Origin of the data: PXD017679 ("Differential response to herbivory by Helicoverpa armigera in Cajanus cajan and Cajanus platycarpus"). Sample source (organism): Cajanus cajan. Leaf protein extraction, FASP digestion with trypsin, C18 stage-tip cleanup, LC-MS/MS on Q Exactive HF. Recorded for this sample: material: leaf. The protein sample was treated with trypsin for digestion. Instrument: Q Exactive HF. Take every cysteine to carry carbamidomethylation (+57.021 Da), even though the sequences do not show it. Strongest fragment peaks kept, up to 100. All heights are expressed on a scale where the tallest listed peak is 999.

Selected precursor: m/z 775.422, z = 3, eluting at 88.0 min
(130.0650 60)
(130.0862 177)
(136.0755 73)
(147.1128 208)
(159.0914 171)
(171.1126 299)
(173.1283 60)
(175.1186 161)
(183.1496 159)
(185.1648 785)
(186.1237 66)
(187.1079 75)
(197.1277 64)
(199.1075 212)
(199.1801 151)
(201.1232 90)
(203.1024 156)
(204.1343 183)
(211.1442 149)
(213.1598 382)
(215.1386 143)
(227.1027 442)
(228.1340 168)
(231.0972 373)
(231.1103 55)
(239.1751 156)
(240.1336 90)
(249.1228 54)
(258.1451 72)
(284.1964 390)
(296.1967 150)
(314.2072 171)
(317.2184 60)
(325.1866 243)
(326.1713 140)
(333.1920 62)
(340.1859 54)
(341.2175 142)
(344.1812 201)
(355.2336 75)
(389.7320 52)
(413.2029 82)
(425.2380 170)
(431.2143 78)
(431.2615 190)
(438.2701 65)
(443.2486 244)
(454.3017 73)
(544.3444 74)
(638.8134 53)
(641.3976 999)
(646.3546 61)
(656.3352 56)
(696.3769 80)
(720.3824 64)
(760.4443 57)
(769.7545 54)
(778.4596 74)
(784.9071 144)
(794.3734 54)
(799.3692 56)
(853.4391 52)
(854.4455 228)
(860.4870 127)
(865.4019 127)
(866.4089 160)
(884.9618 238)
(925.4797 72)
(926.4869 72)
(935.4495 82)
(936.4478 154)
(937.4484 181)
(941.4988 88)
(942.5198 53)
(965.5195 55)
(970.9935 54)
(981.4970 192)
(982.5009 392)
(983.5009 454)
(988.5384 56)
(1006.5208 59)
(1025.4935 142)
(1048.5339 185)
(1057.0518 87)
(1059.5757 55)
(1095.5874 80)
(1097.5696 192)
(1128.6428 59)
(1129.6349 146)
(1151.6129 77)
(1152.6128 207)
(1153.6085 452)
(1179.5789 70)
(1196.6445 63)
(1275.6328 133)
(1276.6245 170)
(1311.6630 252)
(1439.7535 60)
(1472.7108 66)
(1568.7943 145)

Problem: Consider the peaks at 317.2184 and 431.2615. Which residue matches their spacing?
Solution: The distance between the peaks is 114.0431, which fits the residue mass of asparagine (N), 114.0429.

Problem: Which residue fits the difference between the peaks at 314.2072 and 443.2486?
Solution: The two peaks differ by 129.0414; this matches glutamate (E), residue mass 129.0426.

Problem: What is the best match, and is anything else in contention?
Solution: {"VLTEISIEKDVDGFHPLNIGK": 0.99}

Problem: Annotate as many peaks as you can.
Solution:
- y1-NH3, 130.09
- y1, 147.11
- a2, 185.16
- y2-H2O, 186.12
- y2-NH3, 187.11
- y2, 204.13
- b2, 213.16
- b3-H2O, 296.20
- b3, 314.21
- y3, 317.22
- internal PLN, 325.19
- internal LTE-H2O, 326.17
- internal LNI, 341.22
- internal LTE, 344.18
- y7²⁺, 389.73
- b4-H2O, 425.24
- internal TEIS, 431.21
- y4, 431.26
- internal PLNI, 438.27
- b4, 443.25
- y5, 544.34
- y6, 641.40
- y12²⁺, 656.34
- y13²⁺, 720.38
- parent-NH3³⁺, 769.75
- y7, 778.46
- y14²⁺, 784.91
- y16²⁺, 884.96
- y17²⁺, 941.50
- y9-NH3, 965.52
- y10, 1097.57
- y11, 1196.64
- y12, 1311.66
- y13, 1439.75
- y14, 1568.79

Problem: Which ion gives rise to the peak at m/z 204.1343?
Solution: mz=204.1343; ion=y2; description=the last 2 residues (GK), charge 1+

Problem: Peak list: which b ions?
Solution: b2, b3 and b4.

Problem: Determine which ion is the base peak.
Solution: Assignment for m/z 641.3976: y6, i.e. the last 6 residues (PLNIGK), charge 1+.